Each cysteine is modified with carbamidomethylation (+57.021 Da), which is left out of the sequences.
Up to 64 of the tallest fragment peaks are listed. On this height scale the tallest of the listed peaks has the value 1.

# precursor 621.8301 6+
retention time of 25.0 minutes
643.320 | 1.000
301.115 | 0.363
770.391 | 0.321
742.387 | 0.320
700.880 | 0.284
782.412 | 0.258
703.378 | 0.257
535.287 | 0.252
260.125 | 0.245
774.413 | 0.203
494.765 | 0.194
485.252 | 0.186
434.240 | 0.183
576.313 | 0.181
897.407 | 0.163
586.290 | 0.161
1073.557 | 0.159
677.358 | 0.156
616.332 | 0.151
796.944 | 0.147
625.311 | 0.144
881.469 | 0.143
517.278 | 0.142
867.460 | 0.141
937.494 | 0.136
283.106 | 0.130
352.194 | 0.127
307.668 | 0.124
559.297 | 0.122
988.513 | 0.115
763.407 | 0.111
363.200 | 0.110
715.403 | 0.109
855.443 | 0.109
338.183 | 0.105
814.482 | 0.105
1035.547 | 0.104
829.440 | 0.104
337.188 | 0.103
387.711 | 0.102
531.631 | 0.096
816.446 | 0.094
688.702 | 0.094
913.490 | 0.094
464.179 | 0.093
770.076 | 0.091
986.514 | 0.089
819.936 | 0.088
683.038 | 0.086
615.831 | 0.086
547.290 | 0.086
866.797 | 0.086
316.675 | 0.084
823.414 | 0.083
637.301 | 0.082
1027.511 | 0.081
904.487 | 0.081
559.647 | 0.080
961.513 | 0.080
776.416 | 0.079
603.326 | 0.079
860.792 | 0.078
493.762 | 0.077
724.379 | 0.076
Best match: AAPPPAATPAAPAPAAEKPVEKPGHQVTSPFVGTFYR
Probability: 90%
Other contenders: none close
Modifications: none
From protein: Biotin carboxyl carrier protein of acetyl-CoA carboxylase (accB, Q1D0B8)
Protein's organism: Myxococcus xanthus
Observed mass: 3724.937 Da
Order not shown by the fragments: A1-P4, P12-A13, P14-T28, P30-F31, Y36-R37
Peaks accounted for:
643.320	y5
742.387	y6
782.412	b18-NH3²⁺
535.287	internal PPPAAT
774.413	b9
485.252	y3
434.240	b5
576.313	b7
586.290	y4
1073.557	y9
677.358	b8
625.311	y5-H2O
881.469	y24³⁺
937.494	y26³⁺
363.200	internal APPP
338.183	y2
337.188	b4
986.514	y8
493.762	y8²⁺
724.379	y6-H2O

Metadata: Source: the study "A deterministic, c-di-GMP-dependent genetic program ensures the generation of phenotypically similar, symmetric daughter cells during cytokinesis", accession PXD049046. Organism(s): Myxococcus xanthus. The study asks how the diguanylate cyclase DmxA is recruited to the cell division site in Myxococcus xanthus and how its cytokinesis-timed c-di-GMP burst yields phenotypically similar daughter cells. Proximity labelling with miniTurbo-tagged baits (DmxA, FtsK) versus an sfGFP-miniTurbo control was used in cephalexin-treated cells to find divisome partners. Recorded for this sample: material: cells; treatment: biotin 100 µM and cephalexin 35 µg/ml; time: 4 h; medium: 1% CTT liquid medium; extract: streptavidin enrichment of biotinylated proteins, on-bead tryptic digest. Digest: trypsin. Mass spectrometer: Orbitrap Exploris 480. Fragmentation method: HCD.